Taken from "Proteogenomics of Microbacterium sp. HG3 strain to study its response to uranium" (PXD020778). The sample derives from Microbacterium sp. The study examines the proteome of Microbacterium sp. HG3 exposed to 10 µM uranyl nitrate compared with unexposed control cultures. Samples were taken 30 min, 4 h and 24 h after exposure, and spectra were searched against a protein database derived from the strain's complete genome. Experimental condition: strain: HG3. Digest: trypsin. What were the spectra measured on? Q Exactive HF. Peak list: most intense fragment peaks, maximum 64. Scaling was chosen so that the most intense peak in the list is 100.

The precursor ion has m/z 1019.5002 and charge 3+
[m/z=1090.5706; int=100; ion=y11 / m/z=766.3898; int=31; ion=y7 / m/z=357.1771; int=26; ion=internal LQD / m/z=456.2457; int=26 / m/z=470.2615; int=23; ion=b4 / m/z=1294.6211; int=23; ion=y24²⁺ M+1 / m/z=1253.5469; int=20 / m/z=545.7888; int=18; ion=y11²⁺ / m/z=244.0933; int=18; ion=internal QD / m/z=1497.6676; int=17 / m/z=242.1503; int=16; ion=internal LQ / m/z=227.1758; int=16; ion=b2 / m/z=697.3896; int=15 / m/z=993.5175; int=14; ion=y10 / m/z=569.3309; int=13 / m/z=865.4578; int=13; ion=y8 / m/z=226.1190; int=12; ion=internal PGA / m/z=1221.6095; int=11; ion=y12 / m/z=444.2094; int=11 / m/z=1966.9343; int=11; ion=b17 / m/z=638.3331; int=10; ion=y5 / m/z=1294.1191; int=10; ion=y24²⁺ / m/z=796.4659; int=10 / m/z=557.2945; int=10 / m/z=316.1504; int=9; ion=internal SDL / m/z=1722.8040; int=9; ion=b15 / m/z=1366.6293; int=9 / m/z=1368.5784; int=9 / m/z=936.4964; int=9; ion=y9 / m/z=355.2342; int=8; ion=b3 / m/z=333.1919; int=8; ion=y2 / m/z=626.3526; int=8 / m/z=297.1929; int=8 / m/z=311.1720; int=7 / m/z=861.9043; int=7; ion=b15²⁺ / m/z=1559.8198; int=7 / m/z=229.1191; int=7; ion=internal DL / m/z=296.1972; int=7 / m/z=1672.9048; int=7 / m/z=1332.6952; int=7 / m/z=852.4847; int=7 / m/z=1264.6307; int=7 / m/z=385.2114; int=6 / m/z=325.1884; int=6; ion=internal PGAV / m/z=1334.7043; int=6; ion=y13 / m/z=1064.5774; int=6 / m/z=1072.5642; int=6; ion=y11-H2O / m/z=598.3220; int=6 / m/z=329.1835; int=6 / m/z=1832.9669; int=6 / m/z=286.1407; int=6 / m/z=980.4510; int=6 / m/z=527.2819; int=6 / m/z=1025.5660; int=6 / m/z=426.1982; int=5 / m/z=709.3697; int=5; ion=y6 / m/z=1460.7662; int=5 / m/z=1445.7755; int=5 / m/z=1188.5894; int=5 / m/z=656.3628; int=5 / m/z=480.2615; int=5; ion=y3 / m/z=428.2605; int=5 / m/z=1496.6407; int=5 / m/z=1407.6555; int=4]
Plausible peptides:
#1 ILQDPDTTFRFDASDLMPGAVGAGTFWK 0.98
Formula: C139H206N34O42S
Explained intensity: 60%
Bond coverage: 14 of 27
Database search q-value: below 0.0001
Order taken from the database: P5-D15, G24-T25, W27-K28
Probably co-isolated: AVVDAIGAVQTGPGDRPVEPVVLQSIDIVAA (3+, m/z 1019.56): b4 385.2114, b5 456.2457, b6 569.3309, b7 626.3526, b8 697.3896, b11 1025.5660